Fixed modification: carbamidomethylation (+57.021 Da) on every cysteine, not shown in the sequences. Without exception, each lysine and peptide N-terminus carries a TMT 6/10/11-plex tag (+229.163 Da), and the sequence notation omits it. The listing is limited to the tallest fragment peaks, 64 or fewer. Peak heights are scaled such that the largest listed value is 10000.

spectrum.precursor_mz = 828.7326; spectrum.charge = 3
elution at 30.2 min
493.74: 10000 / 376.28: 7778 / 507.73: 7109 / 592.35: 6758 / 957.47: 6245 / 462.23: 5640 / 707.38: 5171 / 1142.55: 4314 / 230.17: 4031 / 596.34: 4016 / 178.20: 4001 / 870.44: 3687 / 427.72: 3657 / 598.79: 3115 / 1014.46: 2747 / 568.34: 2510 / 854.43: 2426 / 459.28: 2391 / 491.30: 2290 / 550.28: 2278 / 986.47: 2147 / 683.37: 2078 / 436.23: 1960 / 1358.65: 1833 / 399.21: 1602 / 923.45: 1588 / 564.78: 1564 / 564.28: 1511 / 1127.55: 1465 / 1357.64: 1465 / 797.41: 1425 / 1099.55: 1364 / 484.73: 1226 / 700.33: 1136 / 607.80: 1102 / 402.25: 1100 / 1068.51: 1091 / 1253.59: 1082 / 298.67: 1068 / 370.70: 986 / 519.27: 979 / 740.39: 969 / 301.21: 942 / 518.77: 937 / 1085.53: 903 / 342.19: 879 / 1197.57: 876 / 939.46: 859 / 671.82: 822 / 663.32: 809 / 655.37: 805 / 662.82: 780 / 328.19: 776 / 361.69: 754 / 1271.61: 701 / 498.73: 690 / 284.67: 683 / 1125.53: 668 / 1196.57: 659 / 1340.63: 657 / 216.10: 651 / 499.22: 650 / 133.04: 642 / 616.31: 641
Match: ATGHSGGGCISQGQSYDTDK, 99%
Elemental formula: C96[13C]8H164N28[15N]2O38S
Mass error: +0.3 ppm
Backbone bonds with an ion: 19 of 19
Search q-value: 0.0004
Species: Mus musculus
Precursor neutral mass: 2483.176 Da
Marked peaks: y(1) (376.28), y(2) (491.30), y(3) (592.35), y(4) (707.38), y(5) (870.44), y(6) (957.47), y(7) (1085.53), y(8) (1142.55), y(10) (1357.64), b(1) (301.21), b(2) (402.25), b(3) (459.28), b(4) (596.34), b(4)++ (298.67), b(5) (683.37), b(5)++ (342.19), b(6) (740.39), b(6)++ (370.70), b(7) (797.41), b(7)++ (399.21), b(8) (854.43), b(8)++ (427.72), b(9) (1014.46), b(9)++ (507.73), b(10) (1127.55), b(10)++ (564.28), b(11)++ (607.80), b(12)++ (671.82), b(13)++ (700.33), y(6)-H2O (939.46), y(7)-NH3 (1068.51), y(8)-NH3 (1125.53), y(9)-NH3 (1253.59), b(6)-H2O++ (361.69), b(9)-H2O++ (498.73), b(11)-H2O (1196.57), b(11)-H2O++ (598.79), b(12)-H2O++ (662.82), a(4) (568.34), a(5) (655.37), a(9) (986.47), a(10) (1099.55), int. SQ (216.10), imm(C(cam)) (133.04), intact tag (230.17), b(10)++ M+1 (564.78), b(12)-H2O++ M+1 (663.32), b(11)-H2O M+1 (1197.57), y(10) M+1 (1358.65)

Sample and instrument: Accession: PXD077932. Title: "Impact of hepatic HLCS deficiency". Sample origin: Mus musculus. Experimental condition: run type: fraction series; material: liver; genotype: Hlcs floxed; time: 24 h fasted; tmt mix: eGFP-injected control and iCre-injected Hlcs liver knockout; fraction: 19. Protease: trypsin. Spectra from Orbitrap Fusion Lumos, fragmentation method HCD.